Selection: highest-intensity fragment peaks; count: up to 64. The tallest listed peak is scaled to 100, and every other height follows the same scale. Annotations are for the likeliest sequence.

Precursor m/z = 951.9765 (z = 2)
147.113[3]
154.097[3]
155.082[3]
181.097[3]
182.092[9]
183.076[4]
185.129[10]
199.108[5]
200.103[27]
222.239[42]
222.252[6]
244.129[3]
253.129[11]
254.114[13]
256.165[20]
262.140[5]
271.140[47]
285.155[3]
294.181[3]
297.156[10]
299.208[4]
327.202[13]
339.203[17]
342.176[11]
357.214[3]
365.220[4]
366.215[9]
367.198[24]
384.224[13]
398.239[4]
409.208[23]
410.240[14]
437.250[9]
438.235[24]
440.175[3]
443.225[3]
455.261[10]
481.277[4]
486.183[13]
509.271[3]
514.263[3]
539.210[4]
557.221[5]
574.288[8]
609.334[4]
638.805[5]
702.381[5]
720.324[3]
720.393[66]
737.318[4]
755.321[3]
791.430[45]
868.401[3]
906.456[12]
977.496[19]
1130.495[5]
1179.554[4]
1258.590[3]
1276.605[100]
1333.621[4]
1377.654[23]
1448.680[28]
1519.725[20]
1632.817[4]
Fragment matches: y1 +K 147.113, y2 +D 262.140, y3 +F 409.208, y6 +PTI 720.393, y7 +A 791.430, y8 +D 906.456, y9 +A 977.496, y11 +SD 1179.554, y12 +P 1276.605, y12^2 638.805, y13 +T 1377.654, y14 +A 1448.680, y15 +A 1519.725, y16 +L 1632.817, b2 +QA 200.103, b3 +A 271.140, b4 +L 384.224, b5 +A 455.261, y2-H2O 244.129, y6-H2O 702.381, y12-H2O 1258.590, b2-H2O 182.092, b2-NH3 183.076, b3-H2O 253.129, b3-NH3 254.114, b4-H2O 366.215, b4-NH3 367.198, b5-H2O 437.250, b5-NH3 438.235, b6-NH3 509.271, b7-H2O 609.334, internal-TP-H2O 181.097, internal-AL 185.129, internal-TP 199.108, internal-AAL 256.165, internal-AALA 327.202, internal-LAAT 357.214, internal-PSDAD 486.183, internal-PSDADA 557.221, internal-PTIFD 574.288
Possible sequences:
  QAALAATPSDADAPTIFDK - 99%
Modifications: none; Formula: C83H131N21O30; Calculated monoisotopic mass: 1901.9371 Da; Error: +0.7 ppm; Share of listed intensity explained: 80%; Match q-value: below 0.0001; Protein: 14 kDa zinc-binding protein (KK1_040554, A0A151R6N3); Location: 6-24; Observed mass: 1901.938 Da; Order not shown by the fragments: Q1-A2, S9-D10, P14-I16

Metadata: The sample is from Cajanus cajan. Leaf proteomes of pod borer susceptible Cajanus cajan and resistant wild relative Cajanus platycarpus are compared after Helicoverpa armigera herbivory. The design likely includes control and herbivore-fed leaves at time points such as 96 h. Conditions of this sample: material: leaf. Proteins were proteolysed with trypsin. MS used: Q Exactive HF.